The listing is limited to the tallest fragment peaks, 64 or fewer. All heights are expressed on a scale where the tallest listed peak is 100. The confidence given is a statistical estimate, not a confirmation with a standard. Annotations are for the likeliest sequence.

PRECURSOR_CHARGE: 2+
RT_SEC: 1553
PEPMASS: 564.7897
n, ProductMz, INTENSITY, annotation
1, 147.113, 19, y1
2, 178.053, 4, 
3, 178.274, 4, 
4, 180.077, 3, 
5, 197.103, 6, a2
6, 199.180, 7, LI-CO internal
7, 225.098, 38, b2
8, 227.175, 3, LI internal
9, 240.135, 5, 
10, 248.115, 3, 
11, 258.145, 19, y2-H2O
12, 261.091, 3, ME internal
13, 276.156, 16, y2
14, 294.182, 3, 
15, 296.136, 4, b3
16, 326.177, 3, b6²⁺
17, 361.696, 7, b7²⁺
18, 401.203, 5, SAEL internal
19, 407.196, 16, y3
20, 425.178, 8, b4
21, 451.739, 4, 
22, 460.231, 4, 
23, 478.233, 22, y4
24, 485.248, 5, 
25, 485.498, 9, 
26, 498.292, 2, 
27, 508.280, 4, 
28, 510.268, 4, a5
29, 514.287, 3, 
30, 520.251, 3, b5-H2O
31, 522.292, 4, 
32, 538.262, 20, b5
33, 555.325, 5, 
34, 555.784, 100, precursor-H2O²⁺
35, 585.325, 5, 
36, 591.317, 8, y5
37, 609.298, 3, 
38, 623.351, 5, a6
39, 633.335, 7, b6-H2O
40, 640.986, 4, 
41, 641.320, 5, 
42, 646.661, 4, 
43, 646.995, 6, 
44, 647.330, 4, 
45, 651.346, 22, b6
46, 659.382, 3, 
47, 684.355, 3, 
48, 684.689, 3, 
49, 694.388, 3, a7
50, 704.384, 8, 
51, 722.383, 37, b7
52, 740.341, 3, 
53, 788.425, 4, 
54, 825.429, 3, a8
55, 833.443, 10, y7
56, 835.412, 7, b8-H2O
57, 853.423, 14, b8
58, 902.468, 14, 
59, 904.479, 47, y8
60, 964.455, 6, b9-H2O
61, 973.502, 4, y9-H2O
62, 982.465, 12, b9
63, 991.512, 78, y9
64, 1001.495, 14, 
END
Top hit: HSAELIAMEK 99%
Modifications: none | Theoretical neutral mass: 1127.5645 Da | Explained intensity: 80% | Observed mass: 1127.565 Da | Residues whose order the peaks leave open: none

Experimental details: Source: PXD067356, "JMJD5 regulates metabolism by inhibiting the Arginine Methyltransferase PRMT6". The study covers Homo sapiens and Mus musculus. Experimental condition: genotype: JMJD5 catalytically dead mutant. The digest was prepared with trypsin. Spectra were acquired by HCD fragmentation; the instrument was Orbitrap Fusion Lumos.